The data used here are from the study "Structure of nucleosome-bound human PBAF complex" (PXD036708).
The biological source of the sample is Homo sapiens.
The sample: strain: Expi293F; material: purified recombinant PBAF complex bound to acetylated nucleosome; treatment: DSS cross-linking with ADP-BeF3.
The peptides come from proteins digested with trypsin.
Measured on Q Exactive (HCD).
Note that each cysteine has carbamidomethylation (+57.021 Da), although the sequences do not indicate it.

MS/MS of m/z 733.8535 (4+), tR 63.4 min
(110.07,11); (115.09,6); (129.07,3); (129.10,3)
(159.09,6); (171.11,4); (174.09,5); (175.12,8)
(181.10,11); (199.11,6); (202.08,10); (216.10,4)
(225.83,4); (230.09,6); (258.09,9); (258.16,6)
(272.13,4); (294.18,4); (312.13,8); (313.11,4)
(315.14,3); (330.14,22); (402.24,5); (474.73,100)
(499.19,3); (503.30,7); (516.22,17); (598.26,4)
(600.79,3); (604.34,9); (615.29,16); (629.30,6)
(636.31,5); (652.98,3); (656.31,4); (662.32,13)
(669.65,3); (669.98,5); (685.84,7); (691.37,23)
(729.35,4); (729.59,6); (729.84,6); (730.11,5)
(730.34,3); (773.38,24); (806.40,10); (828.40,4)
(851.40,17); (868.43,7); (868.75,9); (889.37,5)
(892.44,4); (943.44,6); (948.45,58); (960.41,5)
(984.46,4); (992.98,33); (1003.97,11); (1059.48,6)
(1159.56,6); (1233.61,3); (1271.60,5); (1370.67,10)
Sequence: NSQWVPTLPN[+0.9840]SSHHLDAVPCSTTINR
Est. probability: 0.80
Next best: -
Observed mass: 2931.385 Da
Assignments: 110.07 -> H immonium, 159.09 -> W immonium, 171.11 -> int AV, 174.09 -> a2, 175.12 -> y1, 181.10 -> int PT-H2O, 199.11 -> int PT, 202.08 -> b2, 216.10 -> int SQ, 230.09 -> int PC-CO, 258.09 -> int PC, 272.13 -> y2-NH3, 312.13 -> b3-H2O, 313.11 -> b3-NH3, 315.14 -> int QW, 330.14 -> b3, 402.24 -> y3, 474.73 -> y8²⁺, 499.19 -> b4-NH3, 503.30 -> y4, 516.22 -> b4, 598.26 -> b5-NH3, 604.34 -> y5, 615.29 -> b5, 629.30 -> b17³⁺, 662.32 -> b18³⁺, 669.65 -> y18³⁺, 691.37 -> y6, 729.35 -> precursor-H2O⁴⁺, 729.59 -> precursor-NH3⁴⁺, 729.84 -> precursor-NH3⁴⁺+i, 773.38 -> y21³⁺, 806.40 -> y22³⁺, 851.40 -> y7, 868.43 -> y23³⁺, 943.44 -> b17²⁺, 948.45 -> y8, 984.46 -> b18-NH3²⁺, 992.98 -> b18²⁺, 1003.97 -> y18²⁺, 1159.56 -> y21²⁺